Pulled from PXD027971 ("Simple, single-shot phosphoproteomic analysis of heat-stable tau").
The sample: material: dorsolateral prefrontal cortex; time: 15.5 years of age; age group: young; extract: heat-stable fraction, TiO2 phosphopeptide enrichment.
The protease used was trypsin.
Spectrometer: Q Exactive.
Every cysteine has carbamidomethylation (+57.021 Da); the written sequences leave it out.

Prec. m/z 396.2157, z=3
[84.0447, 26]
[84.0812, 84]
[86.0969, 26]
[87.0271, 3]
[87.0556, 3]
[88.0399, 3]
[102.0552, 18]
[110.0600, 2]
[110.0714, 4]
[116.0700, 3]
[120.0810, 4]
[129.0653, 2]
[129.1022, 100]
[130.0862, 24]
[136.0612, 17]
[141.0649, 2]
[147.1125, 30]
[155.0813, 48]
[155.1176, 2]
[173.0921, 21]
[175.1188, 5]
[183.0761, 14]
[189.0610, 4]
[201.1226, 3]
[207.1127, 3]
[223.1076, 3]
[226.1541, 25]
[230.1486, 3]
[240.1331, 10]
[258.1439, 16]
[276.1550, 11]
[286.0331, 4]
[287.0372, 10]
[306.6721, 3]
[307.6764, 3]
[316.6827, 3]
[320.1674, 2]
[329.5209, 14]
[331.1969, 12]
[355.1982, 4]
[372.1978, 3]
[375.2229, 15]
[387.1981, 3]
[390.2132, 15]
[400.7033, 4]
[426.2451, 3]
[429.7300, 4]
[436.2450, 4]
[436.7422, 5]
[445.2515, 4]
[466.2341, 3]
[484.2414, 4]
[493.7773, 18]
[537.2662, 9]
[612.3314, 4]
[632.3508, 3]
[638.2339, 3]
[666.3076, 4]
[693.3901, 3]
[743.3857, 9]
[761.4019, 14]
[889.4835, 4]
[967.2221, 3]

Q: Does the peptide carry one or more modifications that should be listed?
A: No.

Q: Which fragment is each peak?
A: 147.1125 (y1 +K), 276.1550 (y2 +E), 375.2229 (y3 +V), 316.6827 (y5^2 +EK), 761.4019 (y6 +E), 445.2515 (y7^2 +K), 493.7773 (y8^2 +P), 329.5209 (y8^3), 129.1022 (y1-H2O), 130.0862 (y1-NH3), 258.1439 (y2-H2O), 307.6764 (y5-H2O^2), 743.3857 (y6-H2O), 372.1978 (y6-H2O^2), 436.2450 (y7-H2O^2), 436.7422 (y7-NH3^2), 183.0761 (b2-H2O), 537.2662 (b5-H2O), 666.3076 (b6-H2O), 102.0552 (a1), 173.0921 (a2), 390.2132 (prec-H2O^3), 355.1982 (int(PKE)), 484.2414 (int(PKEE)), 612.3314 (int(PKEEK)), 84.0447 (immonium E-H2O), 84.0812 (immonium K-NH3)

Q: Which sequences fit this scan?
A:
#1 EAPKEEKVEK (very high, 99%)